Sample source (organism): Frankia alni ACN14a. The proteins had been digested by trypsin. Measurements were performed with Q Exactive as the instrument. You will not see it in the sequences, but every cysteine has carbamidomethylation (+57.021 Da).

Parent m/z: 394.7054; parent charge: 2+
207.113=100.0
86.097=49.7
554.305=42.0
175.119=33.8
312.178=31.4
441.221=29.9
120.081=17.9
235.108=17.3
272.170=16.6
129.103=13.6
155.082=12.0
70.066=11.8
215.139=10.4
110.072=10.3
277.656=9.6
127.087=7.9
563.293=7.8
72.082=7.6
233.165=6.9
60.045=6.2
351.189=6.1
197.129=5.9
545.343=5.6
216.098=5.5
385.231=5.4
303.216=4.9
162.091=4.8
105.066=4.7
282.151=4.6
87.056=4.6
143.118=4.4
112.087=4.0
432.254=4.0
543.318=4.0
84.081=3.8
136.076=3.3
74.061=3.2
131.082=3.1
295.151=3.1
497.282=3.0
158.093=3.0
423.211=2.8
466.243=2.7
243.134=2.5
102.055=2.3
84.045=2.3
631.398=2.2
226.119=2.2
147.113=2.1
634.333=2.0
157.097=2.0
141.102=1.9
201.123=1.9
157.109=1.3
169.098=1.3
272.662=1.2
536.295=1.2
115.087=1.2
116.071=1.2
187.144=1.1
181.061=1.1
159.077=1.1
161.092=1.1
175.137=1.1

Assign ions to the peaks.
70.066 immonium P, 112.087 immonium R-NH3, 127.087 a2, 136.076 immonium Y, 155.082 b2, 157.109 y1-H2O, 158.093 y1-NH3, 175.119 y1, 226.119 b3, 282.151 y5²⁺, 466.243 y4, 563.293 y5, 634.333 y6

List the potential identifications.
- GPAPAYGR [95%]

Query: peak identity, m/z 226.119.
m/z 226.119 is due to b3, that is, the first 3 residues (GPA), charge 1+.